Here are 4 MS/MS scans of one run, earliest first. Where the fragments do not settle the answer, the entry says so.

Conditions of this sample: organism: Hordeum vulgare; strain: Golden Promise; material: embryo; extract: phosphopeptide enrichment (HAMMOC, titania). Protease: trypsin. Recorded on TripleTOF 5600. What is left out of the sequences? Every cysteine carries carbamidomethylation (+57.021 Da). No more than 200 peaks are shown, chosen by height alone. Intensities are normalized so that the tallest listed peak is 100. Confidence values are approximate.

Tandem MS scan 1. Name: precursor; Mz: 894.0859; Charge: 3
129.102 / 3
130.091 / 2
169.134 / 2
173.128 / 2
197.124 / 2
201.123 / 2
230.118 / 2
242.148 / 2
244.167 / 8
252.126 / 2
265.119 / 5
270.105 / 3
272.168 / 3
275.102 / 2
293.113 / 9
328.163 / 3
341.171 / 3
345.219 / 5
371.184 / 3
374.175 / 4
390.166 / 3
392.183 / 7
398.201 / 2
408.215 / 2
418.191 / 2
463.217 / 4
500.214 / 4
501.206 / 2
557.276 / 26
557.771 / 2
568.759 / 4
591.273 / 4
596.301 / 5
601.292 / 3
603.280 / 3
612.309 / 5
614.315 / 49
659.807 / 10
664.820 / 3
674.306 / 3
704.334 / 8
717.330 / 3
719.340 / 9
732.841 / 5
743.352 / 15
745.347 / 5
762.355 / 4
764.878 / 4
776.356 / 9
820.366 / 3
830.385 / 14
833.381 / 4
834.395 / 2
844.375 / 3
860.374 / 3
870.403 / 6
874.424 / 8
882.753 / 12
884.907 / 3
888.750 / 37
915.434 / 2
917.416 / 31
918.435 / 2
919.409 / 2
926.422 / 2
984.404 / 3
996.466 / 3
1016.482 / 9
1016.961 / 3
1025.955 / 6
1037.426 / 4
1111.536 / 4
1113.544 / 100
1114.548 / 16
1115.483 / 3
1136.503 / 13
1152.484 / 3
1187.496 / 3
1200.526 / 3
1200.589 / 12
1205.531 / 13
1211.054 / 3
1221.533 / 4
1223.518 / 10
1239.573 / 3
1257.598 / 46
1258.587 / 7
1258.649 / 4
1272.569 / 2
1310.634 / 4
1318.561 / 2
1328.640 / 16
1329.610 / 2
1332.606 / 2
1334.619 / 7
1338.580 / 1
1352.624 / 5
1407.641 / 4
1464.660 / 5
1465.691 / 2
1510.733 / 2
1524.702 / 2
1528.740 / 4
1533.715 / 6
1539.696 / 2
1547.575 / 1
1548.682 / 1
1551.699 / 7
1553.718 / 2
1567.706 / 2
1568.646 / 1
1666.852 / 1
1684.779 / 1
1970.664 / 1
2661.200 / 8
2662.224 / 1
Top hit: EYVAQQTCGVSIAGSPVSTEPGDTPK at M+2
Certainty: 0.85
Interpreted peaks:
y1-H2O	129.10
internal-IAG	242.15
y2	244.17
a2	265.12
internal-PGD	270.11
b2-H2O	275.10
b2	293.11
internal-AQQ	328.16
y3	345.22
b3-H2O	374.18
b3	392.18
b4	463.22
b5	591.27
y6-H2O	596.30
y6	614.32
b6	719.34
y7	743.35
b7	820.37
b9	1037.43
b10	1136.50
b11-H2O	1205.53
b11	1223.52
b13	1407.64
b14	1464.66
b15-H2O	1533.72
b15	1551.70

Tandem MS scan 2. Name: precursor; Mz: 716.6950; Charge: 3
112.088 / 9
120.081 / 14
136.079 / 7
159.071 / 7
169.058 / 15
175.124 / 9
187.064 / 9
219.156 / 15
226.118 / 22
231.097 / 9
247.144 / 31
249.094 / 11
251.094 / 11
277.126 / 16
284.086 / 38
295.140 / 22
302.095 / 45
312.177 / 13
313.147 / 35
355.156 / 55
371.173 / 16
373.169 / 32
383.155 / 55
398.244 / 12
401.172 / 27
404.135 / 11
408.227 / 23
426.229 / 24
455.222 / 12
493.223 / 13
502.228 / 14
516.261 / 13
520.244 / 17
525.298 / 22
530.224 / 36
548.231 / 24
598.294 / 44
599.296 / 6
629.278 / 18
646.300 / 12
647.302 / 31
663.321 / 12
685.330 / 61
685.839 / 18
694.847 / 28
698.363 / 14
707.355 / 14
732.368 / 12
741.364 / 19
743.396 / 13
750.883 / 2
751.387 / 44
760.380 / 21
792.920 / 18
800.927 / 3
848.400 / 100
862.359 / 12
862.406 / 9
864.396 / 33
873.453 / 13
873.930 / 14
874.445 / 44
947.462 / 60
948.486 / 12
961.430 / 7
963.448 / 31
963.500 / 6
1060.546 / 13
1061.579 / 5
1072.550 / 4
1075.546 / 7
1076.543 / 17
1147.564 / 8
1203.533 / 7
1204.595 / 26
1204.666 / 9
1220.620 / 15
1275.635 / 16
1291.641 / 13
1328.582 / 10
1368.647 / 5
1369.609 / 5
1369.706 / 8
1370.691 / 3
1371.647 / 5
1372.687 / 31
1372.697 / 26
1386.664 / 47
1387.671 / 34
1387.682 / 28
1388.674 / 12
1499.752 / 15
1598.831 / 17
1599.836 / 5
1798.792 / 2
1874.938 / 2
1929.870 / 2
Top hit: EGDVFVIP[Oxidation]AGSIVYSANTHR
Certainty: 0.75
Interpreted peaks:
immonium F	120.08
immonium Y	136.08
b2-H2O	169.06
internal-VF	247.14
b3-H2O	284.09
b3	302.10
y2	312.18
a4	373.17
b4-H2O	383.16
b4	401.17
b5-H2O	530.22
b5	548.23
y5	598.29
y5 isotope	599.30
b6-H2O	629.28
b6	647.30
y6	685.33
y13++	694.85
y14++	751.39
b7	760.38
y15++	800.93
y7	848.40
y16++	874.45
y8	947.46
y9	1060.55
y10	1147.56
y11	1204.60
y12	1275.64
y13-H2O	1370.69
y13-NH3	1371.65

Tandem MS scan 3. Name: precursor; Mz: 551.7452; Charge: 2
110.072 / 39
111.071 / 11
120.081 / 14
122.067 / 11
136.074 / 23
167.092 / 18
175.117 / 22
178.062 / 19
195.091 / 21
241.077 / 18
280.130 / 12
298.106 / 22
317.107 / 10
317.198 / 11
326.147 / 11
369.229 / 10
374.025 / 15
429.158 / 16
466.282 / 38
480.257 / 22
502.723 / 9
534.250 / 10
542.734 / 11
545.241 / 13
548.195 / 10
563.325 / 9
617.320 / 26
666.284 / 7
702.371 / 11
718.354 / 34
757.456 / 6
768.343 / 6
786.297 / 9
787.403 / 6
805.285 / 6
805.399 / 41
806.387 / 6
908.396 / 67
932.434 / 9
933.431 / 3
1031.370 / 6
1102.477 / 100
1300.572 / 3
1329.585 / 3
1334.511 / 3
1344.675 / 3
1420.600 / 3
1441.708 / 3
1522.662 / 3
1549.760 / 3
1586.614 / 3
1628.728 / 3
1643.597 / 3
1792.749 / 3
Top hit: HCSTHYAAR
Certainty: 0.99
Interpreted peaks:
immonium H	110.07
immonium Y	136.07
y1	175.12
y3	317.20
internal-STH	326.15
y4	480.26
p-H2O++	542.73
y5	617.32
y6	718.35
b6	786.30
y7	805.40

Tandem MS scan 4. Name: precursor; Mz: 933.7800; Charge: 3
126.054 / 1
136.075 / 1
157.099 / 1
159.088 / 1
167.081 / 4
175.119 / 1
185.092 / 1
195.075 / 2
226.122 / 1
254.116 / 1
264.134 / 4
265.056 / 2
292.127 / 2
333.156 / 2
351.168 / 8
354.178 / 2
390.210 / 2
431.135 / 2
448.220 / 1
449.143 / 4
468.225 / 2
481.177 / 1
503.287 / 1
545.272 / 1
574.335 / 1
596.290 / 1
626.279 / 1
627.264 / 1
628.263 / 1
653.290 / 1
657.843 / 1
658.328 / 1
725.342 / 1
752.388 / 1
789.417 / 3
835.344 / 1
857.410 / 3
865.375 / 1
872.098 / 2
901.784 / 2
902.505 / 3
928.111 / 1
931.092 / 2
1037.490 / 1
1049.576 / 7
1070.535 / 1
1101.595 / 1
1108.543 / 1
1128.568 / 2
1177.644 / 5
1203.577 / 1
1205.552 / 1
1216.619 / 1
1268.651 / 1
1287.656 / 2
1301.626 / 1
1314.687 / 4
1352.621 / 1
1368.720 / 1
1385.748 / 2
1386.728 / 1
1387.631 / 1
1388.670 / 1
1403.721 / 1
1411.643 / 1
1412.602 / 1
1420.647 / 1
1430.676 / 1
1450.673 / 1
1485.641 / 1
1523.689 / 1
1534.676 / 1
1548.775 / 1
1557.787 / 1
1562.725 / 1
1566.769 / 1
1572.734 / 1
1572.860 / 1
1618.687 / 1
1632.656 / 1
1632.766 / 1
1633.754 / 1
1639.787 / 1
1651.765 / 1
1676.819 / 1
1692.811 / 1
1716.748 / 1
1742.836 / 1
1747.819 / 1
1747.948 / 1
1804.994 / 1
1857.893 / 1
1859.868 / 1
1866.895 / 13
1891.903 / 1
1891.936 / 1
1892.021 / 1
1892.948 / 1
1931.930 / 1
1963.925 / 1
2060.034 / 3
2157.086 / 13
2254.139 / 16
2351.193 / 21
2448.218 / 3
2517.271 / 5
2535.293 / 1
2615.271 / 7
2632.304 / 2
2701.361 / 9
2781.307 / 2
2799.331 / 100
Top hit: PS[Phospho]PSPPPPASGAQYAHQFLNTALSQR
Certainty: 0.80
Alternatives: PSPS[Phospho]PPPPASGAQYAHQFLNTALSQR - 0.15
Interpreted peaks (first sequence):
immonium Y	136.08
internal-PS-CO	157.10
b2-H3PO4	167.08
y1	175.12
internal-PS	185.09
b3-H3PO4	264.13
b2	265.06
internal-QY	292.13
b4-H3PO4	351.17
y3	390.21
b4-H2O	431.14
b5-H3PO4	448.22
b4	449.14
y4	503.29
b6-H3PO4	545.27
y5	574.34
y11++	657.84
y7	789.42
y8	902.51
p-NH3+++	928.11
y9	1049.58
y20-NH3++	1070.54
y10	1177.64
b23++	1205.55
y11	1314.69
y12-NH3	1368.72
y12	1385.75
b15	1485.64
y13	1548.78
y14	1676.82
y17	1891.94
y17 isotope	1892.95
y19	2060.03
y20	2157.09
y21	2254.14
y22	2351.19
y24-H2O	2517.27
y24	2535.29
p	2799.33